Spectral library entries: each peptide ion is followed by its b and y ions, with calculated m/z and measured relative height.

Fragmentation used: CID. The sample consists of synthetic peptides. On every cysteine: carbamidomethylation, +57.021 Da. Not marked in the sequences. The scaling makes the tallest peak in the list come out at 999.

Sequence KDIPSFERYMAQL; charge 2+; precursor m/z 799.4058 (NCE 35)
1241.60 [999] <y(10)>
733.86 [611] <b(12)^2+>
781.40 [255] <y(6)>
357.21 [187] <b(3)>
1354.68 [153] <y(11)>
677.84 [144] <y(11)^2+>
1469.71 [116] <y(12)>
1338.65 [107] <b(11)>
669.83 [103] <b(11)^2+>
1267.61 [97] <b(10)>
621.30 [94] <y(10)^2+>
1144.55 [83] <y(9)>
735.36 [66] <y(12)^2+>
910.45 [65] <y(7)>
244.13 [59] <b(2)>
1057.51 [56] <y(8)>
634.31 [52] <b(10)^2+>
817.41 [41] <b(7)>
1136.57 [33] <b(9)>
973.51 [32] <b(8)>
688.37 [29] <b(6)>
331.20 [18] <y(3)>
260.16 [14] <y(2)>
625.30 [14] <y(5)>
541.30 [13] <b(5)>
462.24 [12] <y(4)>
568.79 [8] <b(9)^2+>
454.27 [7] <b(4)>
409.21 [6] <b(7)^2+>
529.26 [3] <y(8)^2+>
391.20 [2] <y(6)^2+>
1466.71 [2] <b(12)>
487.26 [1] <b(8)^2+>
344.69 [1] <b(6)^2+>

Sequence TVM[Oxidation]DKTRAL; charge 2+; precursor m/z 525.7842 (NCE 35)
425.73 [999] <y(7)^2+>
460.24 [336] <b(8)^2+>
460.29 [336] <y(4)>
850.45 [202] <y(7)>
588.38 [190] <y(5)>
703.41 [186] <y(6)>
424.72 [120] <b(7)^2+>
475.26 [106] <y(8)^2+>
463.19 [82] <b(4)>
201.12 [72] <b(2)>
359.24 [49] <y(3)>
348.16 [33] <b(3)>
692.33 [21] <b(6)>
591.28 [17] <b(5)>
294.70 [11] <y(5)^2+>
352.21 [7] <y(6)^2+>
848.43 [6] <b(7)>
203.14 [5] <y(2)>
919.47 [1] <b(8)>
296.14 [1] <b(5)^2+>
949.51 [1] <y(8)>

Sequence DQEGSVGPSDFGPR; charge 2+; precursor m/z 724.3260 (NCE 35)
832.39 [999] <y(8)>
775.37 [320] <y(7)>
931.46 [191] <y(9)>
616.26 [175] <b(6)>
1075.52 [144] <y(11)>
673.28 [98] <b(7)>
602.78 [90] <y(12)^2+>
1204.56 [83] <y(12)>
476.26 [74] <y(4)>
1018.50 [62] <y(10)>
517.19 [52] <b(5)>
329.19 [49] <y(3)>
373.14 [46] <b(3)>
972.39 [43] <b(10)>
1119.46 [43] <b(11)>
244.09 [35] <b(2)>
430.16 [33] <b(4)>
591.29 [27] <y(5)>
466.24 [22] <y(9)^2+>
666.81 [17] <y(13)^2+>
1176.48 [14] <b(12)>
857.36 [13] <b(9)>
272.17 [13] <y(2)>
678.32 [10] <y(6)>
388.19 [3] <y(7)^2+>
1273.53 [3] <b(13)>
538.26 [3] <y(11)^2+>
770.33 [3] <b(8)>
416.70 [1] <y(8)^2+>

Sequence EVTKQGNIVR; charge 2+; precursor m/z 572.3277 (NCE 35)
558.34 [999] <y(5)>
686.39 [975] <y(6)>
458.26 [934] <b(4)>
458.27 [934] <y(8)^2+>
507.81 [342] <y(9)^2+>
407.75 [325] <y(7)^2+>
175.12 [247] <y(1)>
814.49 [200] <y(7)>
915.54 [167] <y(8)>
485.27 [124] <b(9)^2+>
501.31 [109] <y(4)>
969.54 [106] <b(9)>
387.27 [102] <y(3)>
586.32 [96] <b(5)>
274.19 [92] <y(2)>
330.17 [91] <b(3)>
643.34 [87] <b(6)>
757.38 [76] <b(7)>
229.12 [74] <b(2)>
343.70 [63] <y(6)^2+>
322.17 [24] <b(6)^2+>
870.47 [20] <b(8)>
379.20 [9] <b(7)^2+>
279.67 [2] <y(5)^2+>